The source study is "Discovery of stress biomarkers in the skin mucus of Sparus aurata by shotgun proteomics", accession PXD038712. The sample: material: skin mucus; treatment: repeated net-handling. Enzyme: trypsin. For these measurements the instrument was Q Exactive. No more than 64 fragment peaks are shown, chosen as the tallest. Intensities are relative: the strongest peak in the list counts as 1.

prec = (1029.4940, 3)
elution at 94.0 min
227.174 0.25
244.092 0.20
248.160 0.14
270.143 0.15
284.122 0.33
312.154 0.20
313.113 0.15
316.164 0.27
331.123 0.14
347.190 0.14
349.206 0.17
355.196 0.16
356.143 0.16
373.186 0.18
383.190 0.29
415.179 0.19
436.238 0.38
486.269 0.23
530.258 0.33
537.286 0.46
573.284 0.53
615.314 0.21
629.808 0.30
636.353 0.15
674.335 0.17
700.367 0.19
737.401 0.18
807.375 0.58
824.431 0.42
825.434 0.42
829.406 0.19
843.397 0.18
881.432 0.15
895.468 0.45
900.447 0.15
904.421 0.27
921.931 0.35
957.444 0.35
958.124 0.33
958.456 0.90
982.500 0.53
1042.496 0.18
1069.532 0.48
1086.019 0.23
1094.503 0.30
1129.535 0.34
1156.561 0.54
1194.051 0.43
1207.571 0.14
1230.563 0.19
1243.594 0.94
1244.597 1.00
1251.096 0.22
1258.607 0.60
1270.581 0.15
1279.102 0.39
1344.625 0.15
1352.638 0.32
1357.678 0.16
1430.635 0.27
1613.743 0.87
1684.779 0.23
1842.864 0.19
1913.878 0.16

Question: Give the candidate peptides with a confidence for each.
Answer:
1. VDPAFGLESSGIAGTAPEEPEKTETPEAEK (0.99)

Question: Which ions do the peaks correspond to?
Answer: 1244.597 [b13] | 958.456 [y28^3+ 13C] | 1613.743 [y14] | 1258.607 [y11] | 807.375 [y14^2+] | 573.284 [y5] | 1194.051 [y23^2+] | 1279.102 [y25^2+] | 921.931 [y17^2+] | 957.444 [y18^2+] | 1129.535 [y22^2+] | 530.258 [b5] | 284.122 [internal DPA] | 958.124 [y28^3+] | 1352.638 [y26^2+] | 629.808 [y11^2+] | 383.190 [b4] | 904.421 [y8] | 316.164 [internal PAF] | 1684.779 [y15] | 486.269 [internal PAFGL] | 1086.019 [y21^2+] | 615.314 [internal PAFGLE] | 312.154 [b3] | 1842.864 [y17] | 700.367 [b7] | 829.406 [b8] | 1042.496 [y20^2+] | 373.186 [internal PAFG] | 674.335 [y6] | 1913.878 [y18] | 356.143 [internal PEE] | 355.196 [a4] | 270.143 [internal TAP] | 1270.581 [y25-NH3^2+] | 347.190 [y3]